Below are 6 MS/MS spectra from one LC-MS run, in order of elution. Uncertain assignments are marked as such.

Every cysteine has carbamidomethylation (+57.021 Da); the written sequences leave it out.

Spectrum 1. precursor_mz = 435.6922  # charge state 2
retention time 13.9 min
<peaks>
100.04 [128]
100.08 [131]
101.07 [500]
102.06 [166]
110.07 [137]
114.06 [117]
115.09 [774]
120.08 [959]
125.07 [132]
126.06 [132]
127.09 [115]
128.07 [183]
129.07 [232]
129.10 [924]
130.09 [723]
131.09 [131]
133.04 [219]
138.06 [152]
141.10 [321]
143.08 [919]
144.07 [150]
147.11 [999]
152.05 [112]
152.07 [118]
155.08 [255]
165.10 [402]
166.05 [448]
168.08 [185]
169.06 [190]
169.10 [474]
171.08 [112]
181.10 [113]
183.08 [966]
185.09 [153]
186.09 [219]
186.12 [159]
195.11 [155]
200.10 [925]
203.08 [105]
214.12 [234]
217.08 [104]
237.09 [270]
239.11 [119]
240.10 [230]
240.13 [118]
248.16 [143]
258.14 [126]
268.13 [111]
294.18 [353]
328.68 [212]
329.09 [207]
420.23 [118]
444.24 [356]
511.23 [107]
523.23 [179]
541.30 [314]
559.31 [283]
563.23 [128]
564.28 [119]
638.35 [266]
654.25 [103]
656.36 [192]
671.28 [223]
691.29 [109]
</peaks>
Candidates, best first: no reliable match
Observed mass: 869.370 Da

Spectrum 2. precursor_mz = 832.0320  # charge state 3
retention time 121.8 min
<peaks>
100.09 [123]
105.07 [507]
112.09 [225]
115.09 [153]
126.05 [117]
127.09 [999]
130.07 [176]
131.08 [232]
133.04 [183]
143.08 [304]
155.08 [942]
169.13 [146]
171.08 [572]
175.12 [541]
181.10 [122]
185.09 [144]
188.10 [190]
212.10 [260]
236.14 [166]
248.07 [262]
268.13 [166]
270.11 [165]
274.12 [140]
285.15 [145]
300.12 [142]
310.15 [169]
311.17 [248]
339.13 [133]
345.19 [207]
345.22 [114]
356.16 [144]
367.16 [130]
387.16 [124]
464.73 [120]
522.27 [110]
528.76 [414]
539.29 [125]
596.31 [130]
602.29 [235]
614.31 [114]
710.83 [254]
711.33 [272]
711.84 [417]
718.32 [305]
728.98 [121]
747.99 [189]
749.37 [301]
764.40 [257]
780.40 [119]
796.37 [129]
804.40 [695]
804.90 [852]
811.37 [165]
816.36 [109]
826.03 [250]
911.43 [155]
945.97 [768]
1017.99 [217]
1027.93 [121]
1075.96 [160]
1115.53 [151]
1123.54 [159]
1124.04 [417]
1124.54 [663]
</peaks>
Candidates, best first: unknown
Observed mass: 2493.074 Da

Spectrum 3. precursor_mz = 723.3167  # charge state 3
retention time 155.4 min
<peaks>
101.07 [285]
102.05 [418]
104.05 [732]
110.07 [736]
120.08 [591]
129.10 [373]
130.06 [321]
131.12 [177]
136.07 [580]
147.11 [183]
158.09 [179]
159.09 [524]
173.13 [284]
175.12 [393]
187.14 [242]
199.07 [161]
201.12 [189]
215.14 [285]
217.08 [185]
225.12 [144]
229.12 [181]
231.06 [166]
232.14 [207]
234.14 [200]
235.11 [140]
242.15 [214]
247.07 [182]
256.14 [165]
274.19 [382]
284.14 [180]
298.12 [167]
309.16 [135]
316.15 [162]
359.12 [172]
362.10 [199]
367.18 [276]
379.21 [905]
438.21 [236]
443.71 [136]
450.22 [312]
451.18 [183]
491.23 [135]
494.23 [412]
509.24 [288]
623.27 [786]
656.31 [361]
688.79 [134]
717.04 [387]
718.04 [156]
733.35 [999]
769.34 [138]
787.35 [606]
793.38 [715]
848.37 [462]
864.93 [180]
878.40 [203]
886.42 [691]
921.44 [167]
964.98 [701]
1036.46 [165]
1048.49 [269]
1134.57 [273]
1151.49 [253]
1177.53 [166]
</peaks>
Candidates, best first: no peptide assigned
Observed mass: 2166.928 Da

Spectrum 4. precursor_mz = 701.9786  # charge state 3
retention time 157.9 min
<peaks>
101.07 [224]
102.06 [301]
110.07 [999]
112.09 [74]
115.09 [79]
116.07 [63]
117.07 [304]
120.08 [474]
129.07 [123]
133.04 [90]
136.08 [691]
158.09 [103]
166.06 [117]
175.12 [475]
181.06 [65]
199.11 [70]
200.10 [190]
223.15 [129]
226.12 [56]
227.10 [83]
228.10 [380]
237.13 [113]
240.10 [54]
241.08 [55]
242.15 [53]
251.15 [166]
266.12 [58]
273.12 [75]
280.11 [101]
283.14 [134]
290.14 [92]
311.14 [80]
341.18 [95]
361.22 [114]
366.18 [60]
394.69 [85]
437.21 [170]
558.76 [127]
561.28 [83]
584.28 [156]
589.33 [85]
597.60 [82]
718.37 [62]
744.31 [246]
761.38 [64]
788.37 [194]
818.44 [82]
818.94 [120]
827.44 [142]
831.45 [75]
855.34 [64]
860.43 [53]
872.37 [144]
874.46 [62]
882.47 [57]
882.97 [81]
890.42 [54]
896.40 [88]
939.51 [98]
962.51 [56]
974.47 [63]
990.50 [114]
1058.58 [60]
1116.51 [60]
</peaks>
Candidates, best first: no confident match
Observed mass: 2102.914 Da
Several fragments fit a peptide of similar m/z: RIWELEYPEEAEASLDR, 3+, precursor 702.68. Ions: y1 175.12, y2 290.14, y7 761.38, b6 827.44, y8 890.42, b7 990.50, y10 1116.51

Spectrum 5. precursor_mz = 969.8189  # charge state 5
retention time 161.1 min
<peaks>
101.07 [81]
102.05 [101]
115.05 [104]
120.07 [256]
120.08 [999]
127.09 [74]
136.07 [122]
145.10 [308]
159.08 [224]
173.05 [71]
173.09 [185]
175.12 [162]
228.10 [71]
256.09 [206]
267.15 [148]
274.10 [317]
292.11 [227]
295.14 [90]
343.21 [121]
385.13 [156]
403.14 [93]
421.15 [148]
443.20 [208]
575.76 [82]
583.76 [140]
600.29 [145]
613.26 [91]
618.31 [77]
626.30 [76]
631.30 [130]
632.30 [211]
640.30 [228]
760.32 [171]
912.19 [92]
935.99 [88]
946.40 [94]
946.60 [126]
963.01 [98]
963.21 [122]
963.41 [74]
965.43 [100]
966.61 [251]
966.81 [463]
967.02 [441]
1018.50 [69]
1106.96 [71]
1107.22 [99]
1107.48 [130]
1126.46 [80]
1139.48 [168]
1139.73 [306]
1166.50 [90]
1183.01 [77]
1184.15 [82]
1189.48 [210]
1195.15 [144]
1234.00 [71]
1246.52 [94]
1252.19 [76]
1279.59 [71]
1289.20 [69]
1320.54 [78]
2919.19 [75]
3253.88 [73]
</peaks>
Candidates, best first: no reliable match
Observed mass: 4844.058 Da

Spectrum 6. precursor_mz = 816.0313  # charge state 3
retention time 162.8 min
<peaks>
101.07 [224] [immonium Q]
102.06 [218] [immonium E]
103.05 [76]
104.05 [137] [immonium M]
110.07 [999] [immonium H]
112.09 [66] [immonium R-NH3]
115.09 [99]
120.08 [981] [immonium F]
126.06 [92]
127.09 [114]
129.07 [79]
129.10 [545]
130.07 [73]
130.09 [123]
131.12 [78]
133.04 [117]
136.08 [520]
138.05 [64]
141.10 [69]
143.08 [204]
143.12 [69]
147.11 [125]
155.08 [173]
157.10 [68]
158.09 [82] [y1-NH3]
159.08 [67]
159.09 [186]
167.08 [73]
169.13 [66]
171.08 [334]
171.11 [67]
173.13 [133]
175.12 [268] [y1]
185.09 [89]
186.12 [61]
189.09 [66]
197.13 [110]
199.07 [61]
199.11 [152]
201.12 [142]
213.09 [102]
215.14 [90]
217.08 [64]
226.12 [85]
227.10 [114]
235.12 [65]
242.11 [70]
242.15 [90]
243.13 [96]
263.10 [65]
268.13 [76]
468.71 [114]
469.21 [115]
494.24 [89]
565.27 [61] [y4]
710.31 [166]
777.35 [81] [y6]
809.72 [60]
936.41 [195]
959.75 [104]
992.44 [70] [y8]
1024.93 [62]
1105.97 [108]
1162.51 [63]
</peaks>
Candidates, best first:
1) HANDALQDMMDLVNTPDFENR (confidence 25%)
Observed mass: 2445.072 Da

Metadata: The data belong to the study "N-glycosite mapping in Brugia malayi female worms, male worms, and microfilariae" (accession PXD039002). The sample was sourced from Brugia malayi. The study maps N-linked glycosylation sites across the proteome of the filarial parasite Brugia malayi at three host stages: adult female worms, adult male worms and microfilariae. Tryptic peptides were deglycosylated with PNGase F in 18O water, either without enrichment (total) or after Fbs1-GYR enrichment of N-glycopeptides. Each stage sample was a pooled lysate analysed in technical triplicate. Conditions of this sample: material: whole worms; time: adult male; treatment: PNGase F deglycosylation in 18O water; extract: total tryptic peptides (no enrichment). Proteolytic enzyme: trypsin. Acquisition was done on Q Exactive.